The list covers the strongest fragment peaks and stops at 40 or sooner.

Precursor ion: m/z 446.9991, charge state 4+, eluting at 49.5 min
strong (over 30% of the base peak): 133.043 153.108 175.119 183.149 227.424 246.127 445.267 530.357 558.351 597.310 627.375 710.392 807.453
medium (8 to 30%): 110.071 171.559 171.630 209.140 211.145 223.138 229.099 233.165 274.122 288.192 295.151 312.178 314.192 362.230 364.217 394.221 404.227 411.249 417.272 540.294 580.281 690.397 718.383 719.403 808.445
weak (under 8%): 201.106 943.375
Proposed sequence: (+304.21)-T(-18.01)GLC(+57.02)LFPLGEVHR
Conf.: 85%
Runners-up: none
Mods: an iTRAQ 8-plex tag on the N-terminus, dehydration on T1 and carbamidomethylation on C4 | Error: -2.1 ppm | Matched intensity: 71% | Bonds covered: 10 of 12 | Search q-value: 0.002 | Observed mass: 1783.967 Da | Stretches of unproven order: T1-G2, L5-F6
Annotated peaks: y1 (175.119), y2 (312.178), y3 (411.249), y4 (540.294), y5 (597.310), y6 (710.392), y7 (807.453), y7++ (404.227), b2 (445.267), b3 (558.351), b4 (718.383), y2-NH3 (295.151), y3-NH3 (394.221), y5-NH3 (580.281), a2 (417.272), a3 (530.357), internal PL-CO (183.149), internal PL (211.145), internal LC(+57.02)-CO (246.127), internal LC(+57.02) (274.122), H immonium (110.071), C(cam) immonium (133.043)

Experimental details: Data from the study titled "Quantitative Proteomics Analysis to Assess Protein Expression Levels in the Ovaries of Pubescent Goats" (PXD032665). Species sampled: Capra hircus. Recorded for this sample: strain: Anhui white goat; material: ovary; itraq mix: prepubertal and pubertal ovaries. Cleavage enzyme: trypsin. Run on Q Exactive HF.